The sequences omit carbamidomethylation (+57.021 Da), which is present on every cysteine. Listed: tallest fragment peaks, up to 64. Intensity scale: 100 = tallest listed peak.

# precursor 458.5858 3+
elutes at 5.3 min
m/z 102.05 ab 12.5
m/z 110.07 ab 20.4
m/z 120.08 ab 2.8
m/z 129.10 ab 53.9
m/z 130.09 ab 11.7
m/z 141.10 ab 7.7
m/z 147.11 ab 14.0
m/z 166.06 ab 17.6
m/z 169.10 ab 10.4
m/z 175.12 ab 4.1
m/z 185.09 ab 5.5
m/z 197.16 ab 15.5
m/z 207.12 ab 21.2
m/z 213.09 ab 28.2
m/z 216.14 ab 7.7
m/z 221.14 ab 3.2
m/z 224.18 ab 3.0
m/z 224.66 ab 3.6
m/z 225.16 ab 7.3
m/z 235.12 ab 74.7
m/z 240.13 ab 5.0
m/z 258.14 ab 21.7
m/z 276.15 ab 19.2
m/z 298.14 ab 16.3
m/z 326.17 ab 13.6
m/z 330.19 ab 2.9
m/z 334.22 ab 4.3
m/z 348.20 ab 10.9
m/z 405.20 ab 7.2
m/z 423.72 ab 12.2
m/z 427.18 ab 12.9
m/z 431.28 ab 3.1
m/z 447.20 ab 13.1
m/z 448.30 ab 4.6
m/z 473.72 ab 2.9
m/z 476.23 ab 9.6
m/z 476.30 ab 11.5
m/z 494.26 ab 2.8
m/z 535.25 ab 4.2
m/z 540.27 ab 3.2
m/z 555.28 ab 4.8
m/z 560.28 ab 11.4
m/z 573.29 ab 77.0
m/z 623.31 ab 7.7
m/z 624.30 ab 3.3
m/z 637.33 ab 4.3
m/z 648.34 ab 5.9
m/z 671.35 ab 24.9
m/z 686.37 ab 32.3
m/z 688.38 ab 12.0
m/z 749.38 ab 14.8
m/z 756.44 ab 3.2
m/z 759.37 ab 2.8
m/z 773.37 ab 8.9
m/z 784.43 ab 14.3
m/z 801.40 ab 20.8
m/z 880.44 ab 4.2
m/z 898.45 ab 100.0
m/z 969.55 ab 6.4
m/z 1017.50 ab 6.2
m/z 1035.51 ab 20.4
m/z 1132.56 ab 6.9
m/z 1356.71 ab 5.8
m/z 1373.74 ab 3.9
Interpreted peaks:
102.05 → imm(E)
110.07 → imm(H)
129.10 → y1-18
130.09 → y1-17
141.10 → internal PA-28
147.11 → y1
169.10 → internal PA
185.09 → internal PD-28
207.12 → internal PH-28
213.09 → internal PD
224.18 → b2-18
225.16 → b2-17
235.12 → internal PH
258.14 → y2-18
276.15 → y2
298.14 → internal PAE
326.17 → internal PDL
348.20 → internal LPH
405.20 → y3
427.18 → internal PAEE
447.20 → internal PHPD
448.30 → a4
476.23 → y4
476.30 → b4
494.26 → internal PDLPA
555.28 → y5-18
560.28 → internal PHPDL
573.29 → y5
671.35 → b6-17
686.37 → y6
688.38 → b6
784.43 → b7-17
801.40 → y7
880.44 → y8-18
898.45 → y8
969.55 → b9
1017.50 → y9-18
1035.51 → y9
1132.56 → y10
1373.74 → precursor
Best hit: KLPHPDLPAEEK (prob. 99%)
Modifications: none
Molecular formula: C62H100N16O19
Monoisotopic mass: 1372.7351 Da
Mass error: +0.4 ppm
Cleavages seen: 10 of 11
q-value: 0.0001
Residues the ladder does not order: K1-L2

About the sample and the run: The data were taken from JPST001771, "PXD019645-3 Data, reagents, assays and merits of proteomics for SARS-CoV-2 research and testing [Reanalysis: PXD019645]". The digesting enzyme was trypsin. Acquisition instrument: Orbitrap Fusion Lumos.